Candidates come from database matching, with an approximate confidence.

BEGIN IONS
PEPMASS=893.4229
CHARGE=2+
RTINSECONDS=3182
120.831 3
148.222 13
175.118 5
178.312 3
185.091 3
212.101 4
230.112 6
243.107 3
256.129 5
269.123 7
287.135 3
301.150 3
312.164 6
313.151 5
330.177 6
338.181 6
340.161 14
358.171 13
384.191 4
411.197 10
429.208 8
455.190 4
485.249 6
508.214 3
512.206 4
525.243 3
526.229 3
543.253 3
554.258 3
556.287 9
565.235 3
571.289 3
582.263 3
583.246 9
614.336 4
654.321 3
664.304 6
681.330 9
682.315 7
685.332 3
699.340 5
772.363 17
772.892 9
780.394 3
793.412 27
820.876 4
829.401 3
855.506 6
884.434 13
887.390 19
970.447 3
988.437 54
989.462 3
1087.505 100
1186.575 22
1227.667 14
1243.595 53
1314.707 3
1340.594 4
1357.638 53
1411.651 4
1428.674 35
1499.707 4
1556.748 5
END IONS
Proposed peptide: GATGAANGVVTDSEAFYR
Certainty: 0.99
PTMs: none; Elemental formula: C76H116N22O28; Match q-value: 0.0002; Order not shown by the fragments: G1-A2
Fragment matches:
mz,ion
175.118,y1
212.101,b3-H2O
230.112,b3
243.107,internal-ANG
269.123,b4-H2O
287.135,b4
301.150,internal-ATGA
330.177,a5
338.181,y2
340.161,b5-H2O
358.171,b5
411.197,b6-H2O
429.208,b6
485.249,y3
525.243,b7-H2O
526.229,b7-NH3
543.253,b7
556.287,y4
582.263,b8-H2O
583.246,b8-NH3
681.330,b9-H2O
682.315,b9-NH3
685.332,y5
699.340,b9
772.363,y6
780.394,b10-H2O
820.876,y16-NH3^2
829.401,y16^2
887.390,y7
988.437,y8
1087.505,y9
1186.575,y10
1243.595,y11
1340.594,y12-NH3
1357.638,y12
1411.651,y13-NH3
1428.674,y13
1499.707,y14
1556.748,y15

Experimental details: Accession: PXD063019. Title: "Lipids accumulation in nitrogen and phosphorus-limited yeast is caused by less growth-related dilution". The study covers Yarrowia lipolytica and Rhodotorula toruloides. The sample: strain: IFO0880; material: cells; method: label-free data-dependent acquisition, Orbitrap Fusion Lumos. For digestion, trypsin was used. The fragmentation method was HCD.